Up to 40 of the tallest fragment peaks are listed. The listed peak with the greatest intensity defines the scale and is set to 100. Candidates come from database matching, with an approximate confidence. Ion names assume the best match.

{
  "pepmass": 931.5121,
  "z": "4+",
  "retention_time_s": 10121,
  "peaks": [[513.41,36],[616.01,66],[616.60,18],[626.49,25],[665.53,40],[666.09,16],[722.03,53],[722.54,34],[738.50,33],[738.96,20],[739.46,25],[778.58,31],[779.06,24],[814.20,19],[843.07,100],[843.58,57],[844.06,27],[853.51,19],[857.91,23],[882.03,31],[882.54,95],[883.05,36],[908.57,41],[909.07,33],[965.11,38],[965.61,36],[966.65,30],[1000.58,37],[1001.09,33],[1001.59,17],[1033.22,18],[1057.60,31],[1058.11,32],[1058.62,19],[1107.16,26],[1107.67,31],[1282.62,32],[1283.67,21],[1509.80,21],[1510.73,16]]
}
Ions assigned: 513.41 y5, 626.49 y6 +L, 853.51 y8 +NL, 1282.62 y12, 1509.80 y14 +NL, 616.01 b8++, 665.53 b9++ +V, 722.03 b10++ +I, 778.58 b11++ +I, 843.07 b12++ +E, 908.57 b13++ +M, 965.11 b14++ +L, 1000.58 b15++ +A, 1057.60 b16++ +N, 1107.16 b17++ +V, 1283.67 y12 13C, 1510.73 y14 13C
Best hit: (tmt)-SVGEK(tmt)GVDVIIEMLANVNLSNDLNLLSHGGR at M+1
How sure: favoured, 80%
Neutral mass: 3722.019 Da (M+1 peak)

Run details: The study's record names Homo sapiens and Bos taurus. Conditions of this sample: material: eye lens; extract: tryptic peptides, high-pH reversed-phase fraction; fraction: 4. Digestion was done with trypsin. Instrument: Orbitrap Fusion Lumos (fragmentation by CID). Fragment m/z values are accurate only to about 0.5.